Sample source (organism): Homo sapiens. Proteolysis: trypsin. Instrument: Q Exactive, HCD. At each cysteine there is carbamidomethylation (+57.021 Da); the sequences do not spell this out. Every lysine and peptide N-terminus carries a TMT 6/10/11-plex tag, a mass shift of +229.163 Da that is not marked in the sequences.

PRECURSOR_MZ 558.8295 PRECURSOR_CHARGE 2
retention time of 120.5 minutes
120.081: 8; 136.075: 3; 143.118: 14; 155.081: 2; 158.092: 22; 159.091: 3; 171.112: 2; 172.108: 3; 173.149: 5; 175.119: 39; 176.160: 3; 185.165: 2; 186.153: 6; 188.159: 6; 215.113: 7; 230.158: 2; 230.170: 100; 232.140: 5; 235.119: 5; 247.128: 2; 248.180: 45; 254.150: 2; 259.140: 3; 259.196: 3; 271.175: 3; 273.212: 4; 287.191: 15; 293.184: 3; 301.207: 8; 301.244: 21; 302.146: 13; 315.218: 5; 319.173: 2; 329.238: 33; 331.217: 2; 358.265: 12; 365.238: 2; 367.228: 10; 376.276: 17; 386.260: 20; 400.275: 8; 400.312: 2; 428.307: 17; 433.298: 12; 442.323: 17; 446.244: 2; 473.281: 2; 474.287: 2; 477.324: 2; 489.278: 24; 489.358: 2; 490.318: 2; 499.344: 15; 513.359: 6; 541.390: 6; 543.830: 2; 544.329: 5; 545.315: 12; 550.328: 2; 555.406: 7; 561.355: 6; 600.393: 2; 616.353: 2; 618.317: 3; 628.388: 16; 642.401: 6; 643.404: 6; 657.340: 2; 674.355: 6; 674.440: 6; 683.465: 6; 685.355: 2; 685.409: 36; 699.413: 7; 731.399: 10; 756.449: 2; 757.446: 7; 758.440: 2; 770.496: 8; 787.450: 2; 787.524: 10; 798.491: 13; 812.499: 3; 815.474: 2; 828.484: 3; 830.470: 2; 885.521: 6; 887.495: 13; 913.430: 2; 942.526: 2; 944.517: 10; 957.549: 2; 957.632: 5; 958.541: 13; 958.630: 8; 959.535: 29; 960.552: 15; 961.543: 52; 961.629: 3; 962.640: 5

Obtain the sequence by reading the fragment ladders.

The precursor sits at m/z 558.8295 with charge 2+, so the neutral mass is 1115.644 Da.

Start at 19.018 (water plus a proton) and follow the y series from the C-terminus:
y1 175.119: +156.101 = R
y2 232.140: +57.021 = G
y3 319.173: +87.033 = S
y5 489.278: +170.105 = a gap, perhaps A + V, or G + L/I
y6 618.317: +129.039 = a mass that would fit E
y7 731.399: +113.082 = L/I
y8 830.470: +99.071 = V
MH+ minus the last y ion: 286.18 = G with the terminal +229.16

b series, read from the N-terminus, beginning at a proton (1.007):
b1 287.191: +286.184 = G with the terminal +229.16
b2 386.260: +99.069 = V
b3 499.344: +113.084 = L/I
b4 628.388: +129.044 = a mass that would fit E
b5 685.409: +57.021 = G
b6 798.491: +113.082 = L/I
b7 885.521: +87.030 = S
The whole peptide (MH+ - H2O) lies 213.12 above the last b ion, matching a gap, perhaps G + R, or N + V

The steps fix GVL<gap 129.044>GLSGR, where a mass stands for residues that they leave open. I and L are not distinguished.

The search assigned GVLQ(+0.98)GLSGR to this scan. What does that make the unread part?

129.044 = Q(+0.98) (calculated 129.043)
The peptide's calculated mass is 1115.650 Da.

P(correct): 99%
Interpreted peaks:
m/z 158.092: y1-NH3+
m/z 175.119: y1+
m/z 215.113: y2-NH3+
m/z 230.170: whole tag
m/z 232.140: y2+
m/z 259.196: a1+
m/z 287.191: b1+
m/z 302.146: y3-NH3+
m/z 319.173: y3+
m/z 358.265: a2+
m/z 386.260: b2+
m/z 489.278: y5+
m/z 499.344: b3+
m/z 600.393: a4+
m/z 618.317: y6+
m/z 628.388: b4+
m/z 685.409: b5+
m/z 731.399: y7+
m/z 770.496: a6+
m/z 798.491: b6+
m/z 830.470: y8+
m/z 885.521: b7+